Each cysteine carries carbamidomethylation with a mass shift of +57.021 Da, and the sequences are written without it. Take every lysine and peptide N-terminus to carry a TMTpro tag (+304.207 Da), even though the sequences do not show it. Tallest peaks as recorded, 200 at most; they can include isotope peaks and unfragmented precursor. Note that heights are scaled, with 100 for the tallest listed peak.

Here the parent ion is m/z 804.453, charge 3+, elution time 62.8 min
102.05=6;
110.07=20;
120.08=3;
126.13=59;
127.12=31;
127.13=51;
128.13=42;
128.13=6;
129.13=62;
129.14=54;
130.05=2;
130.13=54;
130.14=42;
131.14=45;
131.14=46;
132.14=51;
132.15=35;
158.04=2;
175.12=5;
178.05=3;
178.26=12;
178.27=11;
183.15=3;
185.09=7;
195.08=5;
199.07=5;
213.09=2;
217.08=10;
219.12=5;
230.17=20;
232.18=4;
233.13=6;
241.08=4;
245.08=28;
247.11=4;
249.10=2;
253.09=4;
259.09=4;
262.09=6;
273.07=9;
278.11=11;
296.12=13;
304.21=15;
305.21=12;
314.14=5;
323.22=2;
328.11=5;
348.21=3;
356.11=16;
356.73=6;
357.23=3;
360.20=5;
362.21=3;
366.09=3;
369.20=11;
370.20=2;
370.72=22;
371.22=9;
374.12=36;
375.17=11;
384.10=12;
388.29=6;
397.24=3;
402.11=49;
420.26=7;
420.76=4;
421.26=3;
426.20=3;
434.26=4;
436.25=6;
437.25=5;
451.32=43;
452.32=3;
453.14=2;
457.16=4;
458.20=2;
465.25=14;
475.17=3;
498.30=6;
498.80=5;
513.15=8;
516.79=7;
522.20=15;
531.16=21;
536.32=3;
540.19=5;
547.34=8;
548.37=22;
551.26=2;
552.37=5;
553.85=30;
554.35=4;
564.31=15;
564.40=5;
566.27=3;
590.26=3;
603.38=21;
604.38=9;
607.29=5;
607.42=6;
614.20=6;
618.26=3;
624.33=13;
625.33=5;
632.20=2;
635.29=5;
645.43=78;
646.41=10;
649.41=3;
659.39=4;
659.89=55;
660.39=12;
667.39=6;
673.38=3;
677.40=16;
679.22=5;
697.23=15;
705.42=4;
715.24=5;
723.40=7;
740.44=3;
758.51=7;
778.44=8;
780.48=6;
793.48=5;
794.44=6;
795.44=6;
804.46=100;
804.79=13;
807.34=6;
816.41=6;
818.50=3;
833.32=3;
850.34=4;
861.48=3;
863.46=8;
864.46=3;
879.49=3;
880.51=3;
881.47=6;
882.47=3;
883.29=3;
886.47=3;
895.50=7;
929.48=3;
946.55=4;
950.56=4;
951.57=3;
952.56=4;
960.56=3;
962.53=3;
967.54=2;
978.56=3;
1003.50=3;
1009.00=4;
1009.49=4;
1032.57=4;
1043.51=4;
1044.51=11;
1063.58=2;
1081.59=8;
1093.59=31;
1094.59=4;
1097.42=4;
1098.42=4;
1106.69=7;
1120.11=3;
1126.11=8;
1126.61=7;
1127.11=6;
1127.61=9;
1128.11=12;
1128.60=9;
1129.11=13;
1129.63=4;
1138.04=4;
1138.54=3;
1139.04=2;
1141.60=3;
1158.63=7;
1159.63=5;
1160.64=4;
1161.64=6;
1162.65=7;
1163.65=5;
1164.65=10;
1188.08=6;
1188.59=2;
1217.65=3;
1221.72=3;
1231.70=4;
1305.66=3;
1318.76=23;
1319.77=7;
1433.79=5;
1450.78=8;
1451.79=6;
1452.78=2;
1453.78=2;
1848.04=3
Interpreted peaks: y1 = 451.32 | y2 = 607.42 | y2(2+) = 304.21 | y7 = 1106.69 | y7(2+) = 553.85 | y8 = 1221.72 | y9 = 1318.76 | y9(2+) = 659.89 | y10 = 1433.79 | y14 = 1848.04 | b1 = 465.25 | b2 = 564.31 | b3 = 677.40 | b4 = 778.44 | b5 = 879.49 | b6 = 978.56 | b7 = 1093.59 | b9 = 1305.66 | y3-17 = 705.42 | y4-17 = 818.50 | b3-18 = 659.39 | b5-18 = 861.48 | b6-18 = 960.56 | a1 = 437.25 | a2 = 536.32 | a3 = 649.41 | a6 = 950.56 | precursor(3+) = 804.46 | PDT-18 internal = 296.12 | PDT internal = 314.14 | DPD internal = 328.11 | IIDR internal = 498.30 | tag ion = 305.21 | reporter ion = 126.13 | reporter ion = 127.12 | reporter ion = 127.13 | reporter ion = 128.13 | reporter ion = 128.13 | reporter ion = 129.13 | reporter ion = 129.14 | reporter ion = 130.13 | reporter ion = 130.14 | reporter ion = 131.14 | reporter ion = 131.14 | reporter ion = 132.14 | reporter ion = 132.15 | y1 isotope = 452.32 | y7(2+) isotope = 554.35 | y9(2+) isotope = 660.39 | precursor(3+) isotope = 804.79 | a6 isotope = 951.57 | b7 isotope = 1094.59 | y9 isotope = 1319.77
Proposed peptides:
1. CVLTTVDPDTGIIDRK | 99%
PTMs: only the fixed ones | Backbone bonds with an ion: 11 of 15 | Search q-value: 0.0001 | From protein: Mitochondrial amidoxime reducing component 2 (Mtarc2, Q922Q1) | Residues: 274-289 | Neutral mass: 2410.337 Da

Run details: Sample origin: Mus musculus. Experimental condition: material: heart. enzyme=trypsin. Note that the data were acquired on Orbitrap Fusion Lumos with HCD fragmentation.